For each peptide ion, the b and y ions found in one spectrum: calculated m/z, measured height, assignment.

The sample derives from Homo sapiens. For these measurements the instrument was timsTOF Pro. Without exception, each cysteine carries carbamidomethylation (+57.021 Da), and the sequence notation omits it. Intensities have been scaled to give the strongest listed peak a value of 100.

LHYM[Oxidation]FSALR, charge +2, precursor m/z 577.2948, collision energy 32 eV
903.439	70 = y7
795.349	57 = b6
740.376	67 = y6
593.341	59 = y5
561.249	40 = b4
446.272	13 = y4
414.214	84 = b3
251.150	100 = b2

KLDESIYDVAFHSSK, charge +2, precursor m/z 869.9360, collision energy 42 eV
1382.659	65 = y12
1253.616	33 = y11
1063.531	37 = b9
1053.500	27 = y9
964.462	77 = b8
890.437	35 = y8
849.435	54 = b7
775.410	44 = y7
686.372	100 = b6
676.341	86 = y6
605.304	54 = y5
458.236	53 = y4
357.213	67 = b3
321.177	62 = y3

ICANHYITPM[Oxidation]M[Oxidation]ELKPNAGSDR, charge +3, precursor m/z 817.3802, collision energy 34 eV
1138.511	54 = b20++
1080.997	62 = b19++
996.469	60 = y17++
973.456	62 = b8
973.452	56 = b16++
957.511	49 = y9
927.940	100 = y16++
844.427	62 = y8
803.857	65 = b13++
789.866	52 = y14++
759.324	66 = b6
747.315	76 = b12++
716.332	73 = y7
682.793	51 = b11++
596.261	29 = b5
290.146	12 = y2

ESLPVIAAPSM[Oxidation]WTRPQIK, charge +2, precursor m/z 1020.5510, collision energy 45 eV
1401.731	60 = y12
1330.694	24 = y11
1259.656	61 = y10
1075.572	57 = y8
928.536	27 = y7
781.445	60 = b8
742.457	84 = y6
710.408	73 = b7
641.409	34 = y5
639.371	51 = b6
526.287	100 = b5
485.308	47 = y4
427.219	53 = b4
330.166	59 = b3
217.082	77 = b2

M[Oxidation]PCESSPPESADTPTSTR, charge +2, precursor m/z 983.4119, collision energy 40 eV
1432.655	40 = y14
1405.525	42 = b13
1345.623	10 = y13
1304.477	23 = b12
1258.591	81 = y12
1161.538	40 = y11
1064.485	47 = y10
1031.381	35 = b9
935.443	77 = y9
848.411	10 = y8
805.286	50 = b7
777.374	92 = y7
708.233	93 = b6
662.347	100 = y6
621.201	72 = b5
561.299	78 = y5
534.169	61 = b4
405.126	48 = b3